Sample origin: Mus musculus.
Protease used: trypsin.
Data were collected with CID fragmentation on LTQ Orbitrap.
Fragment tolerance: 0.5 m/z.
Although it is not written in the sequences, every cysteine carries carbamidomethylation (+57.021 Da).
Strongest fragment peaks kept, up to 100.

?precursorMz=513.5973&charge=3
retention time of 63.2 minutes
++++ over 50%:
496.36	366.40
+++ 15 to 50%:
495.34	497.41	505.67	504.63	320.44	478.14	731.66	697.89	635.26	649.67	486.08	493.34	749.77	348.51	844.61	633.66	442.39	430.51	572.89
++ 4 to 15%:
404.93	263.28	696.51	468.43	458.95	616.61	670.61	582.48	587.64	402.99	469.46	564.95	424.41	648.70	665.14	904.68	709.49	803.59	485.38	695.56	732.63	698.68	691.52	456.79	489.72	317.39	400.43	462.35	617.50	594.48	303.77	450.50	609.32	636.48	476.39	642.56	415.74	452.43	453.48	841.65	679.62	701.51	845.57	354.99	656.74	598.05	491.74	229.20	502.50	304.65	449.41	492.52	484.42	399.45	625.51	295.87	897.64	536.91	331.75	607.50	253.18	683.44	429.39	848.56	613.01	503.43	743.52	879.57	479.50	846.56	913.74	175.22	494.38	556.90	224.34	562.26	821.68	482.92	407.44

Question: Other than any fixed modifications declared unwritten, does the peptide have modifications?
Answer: No, nothing to report.

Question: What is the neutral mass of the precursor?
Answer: 1537.770 Da [(m/z − 1.00728) × 3].

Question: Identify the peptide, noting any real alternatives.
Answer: HGLGTASALDWWPK - 95%

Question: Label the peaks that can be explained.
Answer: y5(2+) = 366.40, y5 = 731.66, b8(2+) = 348.51, y6 = 844.61, y3 = 430.51, b9(2+) = 404.93, y4 or y11(2+) = 616.61, b12(2+) = 648.70, b8 = 695.56, y5 isotope = 732.63, b10(2+) = 462.35, y13(2+) = 701.51, y6 isotope = 845.57

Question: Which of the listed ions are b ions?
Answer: b8, b9, b10 and b12.